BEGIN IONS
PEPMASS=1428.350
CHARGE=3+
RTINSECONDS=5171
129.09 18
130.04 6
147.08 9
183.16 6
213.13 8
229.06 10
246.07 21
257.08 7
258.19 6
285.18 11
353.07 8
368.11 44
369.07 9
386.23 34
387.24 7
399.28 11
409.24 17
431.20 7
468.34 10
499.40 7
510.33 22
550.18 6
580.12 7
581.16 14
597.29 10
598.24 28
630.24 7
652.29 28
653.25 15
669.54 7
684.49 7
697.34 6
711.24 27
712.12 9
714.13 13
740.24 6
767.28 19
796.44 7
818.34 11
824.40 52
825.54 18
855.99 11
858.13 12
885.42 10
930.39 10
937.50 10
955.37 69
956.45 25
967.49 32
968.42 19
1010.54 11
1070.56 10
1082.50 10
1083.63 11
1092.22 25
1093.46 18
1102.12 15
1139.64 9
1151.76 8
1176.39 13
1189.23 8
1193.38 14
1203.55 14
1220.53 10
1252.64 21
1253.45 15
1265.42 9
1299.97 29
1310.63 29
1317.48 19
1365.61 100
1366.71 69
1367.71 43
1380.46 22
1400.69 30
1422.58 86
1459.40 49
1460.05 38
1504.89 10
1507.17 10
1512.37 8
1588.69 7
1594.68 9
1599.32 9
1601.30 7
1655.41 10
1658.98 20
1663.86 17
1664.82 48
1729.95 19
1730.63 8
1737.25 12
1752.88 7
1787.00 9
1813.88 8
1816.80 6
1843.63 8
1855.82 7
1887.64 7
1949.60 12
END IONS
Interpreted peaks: y1-H2O = 129.09, y1 = 147.08, y2-NH3 = 229.06, y2 = 246.07, a3 = 257.08, b3 = 285.18, b4-H2O = 368.11, b4-H2O isotope = 369.07, b4 = 386.23, b4 isotope = 387.24, y3 = 409.24, y4 = 510.33, b6-H2O = 580.12, y5 = 581.16, b6 = 598.24, y6 = 652.29, y6 isotope = 653.25, b7 = 711.24, b7 isotope = 712.12, y7 = 767.28, a8 = 796.44, b8 = 824.40, b8 isotope = 825.54, b9-H2O = 937.50, b9 = 955.37, b9 isotope = 956.45, y9 = 967.49, y9 isotope = 968.42, y10 = 1082.50, y19++ = 1092.22, y23++ or y35+++ = 1299.97, b24++ = 1310.63, y12 = 1365.61, y12 isotope = 1366.71, precursor-H2O+++ = 1422.58, b27++ = 1459.40, b29++ = 1601.30, b30++ = 1658.98, y15 = 1663.86, y30++ = 1664.82, y31++ = 1730.63, y32++ = 1787.00, b17 = 1813.88, b33++ = 1816.80, b35++ = 1887.64, y35++ = 1949.60
Best hit: KGVTPDIIMPTGN[+0.9840]EETETGEKFEDNALPWDSIDAATYVK
ID confidence: 0.75
Observed mass: 4282.028 Da

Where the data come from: The digest was prepared with trypsin. These are HCD spectra acquired on Orbitrap Fusion. Expect fragment mass errors of up to 0.5 m/z.